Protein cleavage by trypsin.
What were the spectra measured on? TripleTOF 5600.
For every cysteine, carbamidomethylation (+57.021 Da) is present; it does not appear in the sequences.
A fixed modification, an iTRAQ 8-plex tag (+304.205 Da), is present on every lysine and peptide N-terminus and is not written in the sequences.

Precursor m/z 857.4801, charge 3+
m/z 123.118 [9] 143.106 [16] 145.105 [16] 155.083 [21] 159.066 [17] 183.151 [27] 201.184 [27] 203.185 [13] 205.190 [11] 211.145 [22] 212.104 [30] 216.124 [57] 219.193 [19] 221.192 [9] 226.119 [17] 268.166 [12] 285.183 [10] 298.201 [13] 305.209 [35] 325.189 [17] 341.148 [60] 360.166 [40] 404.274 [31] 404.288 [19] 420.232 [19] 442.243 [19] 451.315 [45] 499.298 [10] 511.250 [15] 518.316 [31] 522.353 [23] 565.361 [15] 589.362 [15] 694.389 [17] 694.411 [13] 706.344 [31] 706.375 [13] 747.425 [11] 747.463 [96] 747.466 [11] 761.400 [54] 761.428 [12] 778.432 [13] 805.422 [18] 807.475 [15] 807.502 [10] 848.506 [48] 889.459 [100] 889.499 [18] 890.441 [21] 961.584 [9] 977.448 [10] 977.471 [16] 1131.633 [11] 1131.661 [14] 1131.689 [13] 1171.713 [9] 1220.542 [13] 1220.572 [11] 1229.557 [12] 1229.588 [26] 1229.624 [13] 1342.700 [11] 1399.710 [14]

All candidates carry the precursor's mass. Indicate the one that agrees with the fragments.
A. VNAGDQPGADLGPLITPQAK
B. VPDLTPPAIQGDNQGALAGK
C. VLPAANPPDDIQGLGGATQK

Candidate A. b and y ions matched: 14 for A, 2 for B and 3 for C.

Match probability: 0.99
Peak identities: 226.119 is int(PGA) | 268.166 is int(LGP) | 305.209 is tag ion | 404.288 is b(1) | 451.315 is y(1) | 511.250 is int(PGADLG) | 518.316 is b(2) | 522.353 is y(2) | 589.362 is b(3) | 747.466 is y(4) | 761.400 is b(5) | 848.506 is y(5) | 889.459 is b(6) | 961.584 is y(6) | 1171.713 is y(8) | 1229.624 is b(10) | 1342.700 is b(11) | 1399.710 is b(12)